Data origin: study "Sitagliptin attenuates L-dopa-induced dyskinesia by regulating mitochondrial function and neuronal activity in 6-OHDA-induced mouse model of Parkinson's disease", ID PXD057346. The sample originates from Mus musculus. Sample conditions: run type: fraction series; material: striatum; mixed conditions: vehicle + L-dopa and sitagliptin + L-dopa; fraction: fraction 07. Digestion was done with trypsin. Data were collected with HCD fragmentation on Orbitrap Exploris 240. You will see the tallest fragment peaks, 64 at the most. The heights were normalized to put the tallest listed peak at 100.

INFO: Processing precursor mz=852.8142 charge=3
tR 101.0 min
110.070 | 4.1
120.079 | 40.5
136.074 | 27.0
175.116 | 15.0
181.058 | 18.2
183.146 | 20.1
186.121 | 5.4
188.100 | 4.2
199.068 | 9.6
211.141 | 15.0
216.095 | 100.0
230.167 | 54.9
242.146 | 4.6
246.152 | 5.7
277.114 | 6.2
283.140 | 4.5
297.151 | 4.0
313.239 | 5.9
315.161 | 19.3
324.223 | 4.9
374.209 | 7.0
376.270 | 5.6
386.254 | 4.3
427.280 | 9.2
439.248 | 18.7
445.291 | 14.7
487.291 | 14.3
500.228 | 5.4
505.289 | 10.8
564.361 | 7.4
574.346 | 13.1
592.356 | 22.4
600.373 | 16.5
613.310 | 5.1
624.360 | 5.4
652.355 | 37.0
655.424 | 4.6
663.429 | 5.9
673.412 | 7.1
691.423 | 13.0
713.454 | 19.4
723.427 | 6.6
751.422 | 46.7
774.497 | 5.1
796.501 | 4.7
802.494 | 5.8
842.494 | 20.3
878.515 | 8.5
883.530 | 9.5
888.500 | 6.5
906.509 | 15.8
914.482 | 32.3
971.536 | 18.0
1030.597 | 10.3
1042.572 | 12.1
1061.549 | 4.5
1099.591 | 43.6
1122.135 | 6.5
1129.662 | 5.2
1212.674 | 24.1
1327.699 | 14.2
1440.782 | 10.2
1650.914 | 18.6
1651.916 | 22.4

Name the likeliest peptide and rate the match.
SQVFSK(+229.16)PILDLGAEELILQAR - secure, 99%

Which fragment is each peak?
120.08 [immonium F], 175.12 [y1], 183.15 [int(PI-CO)], 188.10 [a2], 199.07 [b2-NH3], 211.14 [int(PI)], 216.10 [b2], 230.17 [tag ion], 242.15 [int(LQ)], 246.15 [y2], 297.15 [b3-H2O], 315.16 [b3], 324.22 [int(PIL)], 374.21 [y3], 427.28 [int(SK(+229.16)-H2O)], 439.25 [int(PILD)], 445.29 [int(SK(+229.16))], 487.29 [y4], 574.35 [int(FSK(+229.16)-H2O)], 592.36 [int(FSK(+229.16))], 600.37 [y5], 655.42 [int(SK(+229.16)PI)], 691.42 [int(VFSK(+229.16))], 713.45 [y6], 842.49 [y7], 878.52 [a6], 888.50 [b6-H2O], 906.51 [b6], 971.54 [y8], 1042.57 [y9], 1099.59 [y10], 1212.67 [y11], 1327.70 [y12], 1440.78 [y13], 1650.91 [y15], 1651.92 [y15 isotope]

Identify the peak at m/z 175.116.
Peak at m/z 175.116, assigned y1: the last residue (R), charge 1+.